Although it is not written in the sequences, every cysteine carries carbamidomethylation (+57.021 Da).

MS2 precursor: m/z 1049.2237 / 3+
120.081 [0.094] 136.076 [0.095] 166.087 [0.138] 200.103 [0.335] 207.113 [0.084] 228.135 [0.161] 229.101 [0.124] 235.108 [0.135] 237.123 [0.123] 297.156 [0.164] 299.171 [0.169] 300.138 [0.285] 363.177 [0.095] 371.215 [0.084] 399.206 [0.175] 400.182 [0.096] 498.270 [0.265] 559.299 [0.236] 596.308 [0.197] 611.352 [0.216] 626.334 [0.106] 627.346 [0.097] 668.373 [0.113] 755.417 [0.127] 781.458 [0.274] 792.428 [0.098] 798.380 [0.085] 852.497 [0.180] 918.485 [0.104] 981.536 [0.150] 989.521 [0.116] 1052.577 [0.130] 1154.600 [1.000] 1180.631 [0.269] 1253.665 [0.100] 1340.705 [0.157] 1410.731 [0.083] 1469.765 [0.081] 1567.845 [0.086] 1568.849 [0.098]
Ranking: {"AQVQALGLAEAQPMAVVQSVPGAHPVPVYAF": 0.99}
Modifications: none; Chemical formula: C144H225N37O40S; Monoisotopic mass: 3144.6430 Da; Precursor error: +2.0 ppm; Explained intensity: 90%; Protein: Protein PML (PML, P29590); Residues whose order the peaks leave open: A1-Q2, Q4-A5, P13-V16, V17-Q18, P21-H24, P25-V26, P27-V28
Assigned peaks:
120.081 [0.094][F immonium] 136.076 [0.095][Y immonium] 166.087 [0.138][y1] 200.103 [0.335][b2] 207.113 [0.084][internal YA-28] 228.135 [0.161][internal QV] 229.101 [0.124][internal PM] 235.108 [0.135][internal YA] 237.123 [0.123][y2] 297.156 [0.164][internal AQP] 299.171 [0.169][b3] 300.138 [0.285][internal PMA] 363.177 [0.095][internal PGAH] 371.215 [0.084][?] 399.206 [0.175][internal PMAV] 400.182 [0.096][y3] 498.270 [0.265][b5] 559.299 [0.236][internal PGAHPV] 596.308 [0.197][y5] 611.352 [0.216][b6] 626.334 [0.106][internal PMAVVQ] 627.346 [0.097][y12(2+)] 668.373 [0.113][b7] 755.417 [0.127][?] 781.458 [0.274][b8] 792.428 [0.098][y7] 798.380 [0.085][?] 852.497 [0.180][b9] 918.485 [0.104][?] 981.536 [0.150][b10] 989.521 [0.116][?] 1052.577 [0.130][b11] 1154.600 [1.000][y11] 1180.631 [0.269][b12] 1253.665 [0.100][y12] 1340.705 [0.157][y13] 1410.731 [0.083][?] 1469.765 [0.081][?] 1567.845 [0.086][y15] 1568.849 [0.098][y15 13C]

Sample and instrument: The material is from Homo sapiens. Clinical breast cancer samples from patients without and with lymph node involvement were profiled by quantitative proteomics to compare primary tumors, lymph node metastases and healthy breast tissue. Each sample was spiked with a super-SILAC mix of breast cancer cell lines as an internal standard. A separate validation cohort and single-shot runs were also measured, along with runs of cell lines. Experimental condition: material: cell line. These are HCD spectra.